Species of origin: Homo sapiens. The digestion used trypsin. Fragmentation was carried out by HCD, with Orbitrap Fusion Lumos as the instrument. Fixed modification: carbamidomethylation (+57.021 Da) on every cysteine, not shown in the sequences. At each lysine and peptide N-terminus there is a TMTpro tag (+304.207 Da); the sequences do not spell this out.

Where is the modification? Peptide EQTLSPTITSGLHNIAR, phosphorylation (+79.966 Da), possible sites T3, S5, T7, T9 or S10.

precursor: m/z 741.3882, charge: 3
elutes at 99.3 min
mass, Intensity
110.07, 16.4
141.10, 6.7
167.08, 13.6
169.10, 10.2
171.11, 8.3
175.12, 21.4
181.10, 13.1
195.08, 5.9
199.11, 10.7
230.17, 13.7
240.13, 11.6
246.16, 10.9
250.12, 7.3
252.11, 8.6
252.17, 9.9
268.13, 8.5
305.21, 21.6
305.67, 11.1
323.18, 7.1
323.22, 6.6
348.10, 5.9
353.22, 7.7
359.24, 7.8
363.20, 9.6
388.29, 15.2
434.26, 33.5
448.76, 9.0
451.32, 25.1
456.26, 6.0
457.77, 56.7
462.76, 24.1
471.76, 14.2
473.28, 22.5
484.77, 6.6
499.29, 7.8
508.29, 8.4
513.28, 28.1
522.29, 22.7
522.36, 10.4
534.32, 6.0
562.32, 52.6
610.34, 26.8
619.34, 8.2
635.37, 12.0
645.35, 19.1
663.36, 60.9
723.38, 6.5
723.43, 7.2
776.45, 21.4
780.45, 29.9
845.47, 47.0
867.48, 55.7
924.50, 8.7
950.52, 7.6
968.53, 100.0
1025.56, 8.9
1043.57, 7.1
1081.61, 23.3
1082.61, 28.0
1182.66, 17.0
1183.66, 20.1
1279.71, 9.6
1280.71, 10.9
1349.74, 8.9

The modified residue is S5: EQTLS(+79.97)PTITSGLHNIAR. b3 at 663.36 and b4 at 776.45 will fit S5 but will not fit T3. y11 at 1182.66 and y12 at 1279.71 can be explained by S5 but not by T7. Localization to S5 is in line with y9 at 968.53, y10 at 1081.61 and y11 at 1182.66; localization to T9 is not.

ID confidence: near certain
Fragment ions:
968.53 → y9
663.36 → b3
867.48 → y8
562.32 → b2
845.47 → b5-H3PO4
434.26 → b1
780.45 → y7
1082.61 → y10 iso1
610.34 → y5
1081.61 → y10
473.28 → y4
305.21 → cleaved tag
175.12 → y1
776.45 → b4
1183.66 → y11 iso1
645.35 → b3-H2O
1182.66 → y11
110.07 → imm. H
181.10 → int(PT-H2O)
635.37 → a3
305.67 → y5²⁺
1280.71 → y12 iso1
246.16 → y2
199.11 → int(PT)
1279.71 → y12
252.11 → int(HN)
171.11 → int(GL)
359.24 → y3
950.52 → y9-H2O
723.43 → y6
1043.57 → b7-H3PO4
484.77 → y9²⁺
456.26 → y4-NH3
534.32 → a2